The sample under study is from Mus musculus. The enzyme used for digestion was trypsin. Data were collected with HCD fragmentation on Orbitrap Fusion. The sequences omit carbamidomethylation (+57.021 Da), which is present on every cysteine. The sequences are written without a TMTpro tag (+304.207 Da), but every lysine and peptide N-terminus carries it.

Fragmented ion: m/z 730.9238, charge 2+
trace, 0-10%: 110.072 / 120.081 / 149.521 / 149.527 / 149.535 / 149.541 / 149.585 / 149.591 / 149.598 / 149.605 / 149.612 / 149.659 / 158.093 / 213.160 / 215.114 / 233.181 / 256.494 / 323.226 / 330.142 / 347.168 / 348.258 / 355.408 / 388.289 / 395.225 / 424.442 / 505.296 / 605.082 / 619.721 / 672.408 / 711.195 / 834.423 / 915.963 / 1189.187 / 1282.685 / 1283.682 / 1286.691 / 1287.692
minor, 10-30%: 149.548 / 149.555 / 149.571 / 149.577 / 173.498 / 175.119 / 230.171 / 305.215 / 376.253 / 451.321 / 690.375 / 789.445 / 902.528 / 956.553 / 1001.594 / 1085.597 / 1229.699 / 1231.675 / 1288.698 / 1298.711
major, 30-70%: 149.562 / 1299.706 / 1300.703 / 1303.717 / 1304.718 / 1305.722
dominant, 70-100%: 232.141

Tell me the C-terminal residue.
Arginine, R.

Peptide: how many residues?
A total of 11 residues.

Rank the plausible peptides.
AEGQVLVLDGR, 99%

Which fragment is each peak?
232.141 y2, 789.445 b5, 690.375 b4, 956.553 y9, 902.528 b6, 1229.699 b9, 175.119 y1, 376.253 b1, 305.215 tag ion, 1001.594 b7, 1085.597 y10, 505.296 b2, 347.168 y3, 348.258 a1, 330.142 y3-NH3, 215.114 y2-NH3, 158.093 y1-NH3, 672.408 y6